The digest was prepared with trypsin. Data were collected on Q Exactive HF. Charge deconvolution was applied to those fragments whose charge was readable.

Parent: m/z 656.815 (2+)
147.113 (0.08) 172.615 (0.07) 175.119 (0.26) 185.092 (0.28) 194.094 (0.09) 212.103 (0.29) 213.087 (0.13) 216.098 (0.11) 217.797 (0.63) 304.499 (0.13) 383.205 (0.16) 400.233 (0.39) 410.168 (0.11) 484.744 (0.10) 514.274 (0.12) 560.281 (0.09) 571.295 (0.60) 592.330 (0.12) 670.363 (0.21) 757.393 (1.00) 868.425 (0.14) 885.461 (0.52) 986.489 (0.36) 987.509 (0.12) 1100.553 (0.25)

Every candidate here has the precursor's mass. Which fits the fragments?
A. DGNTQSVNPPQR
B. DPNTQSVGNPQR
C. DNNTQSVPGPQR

Result: B, DPNTQSVGNPQR. A count of matched b and y ions gives 2 for A, 10 for B and 2 for C.

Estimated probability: 0.99
Identified fragments: {"y(7)": 757.393, "y(5)": 571.295, "y(8)": 885.461, "y(3)": 400.233, "y(9)": 986.489, "internal PN": 212.103, "a(2)": 185.092, "y(1)": 175.119, "y(10)": 1100.553, "y(6)": 670.363, "y(3)-17": 383.205, "y(8)-17": 868.425, "b(2)": 213.087, "y(4)": 514.274, "internal NT": 216.098, "b(4)-18": 410.168, "y(9)-18(2+)": 484.744}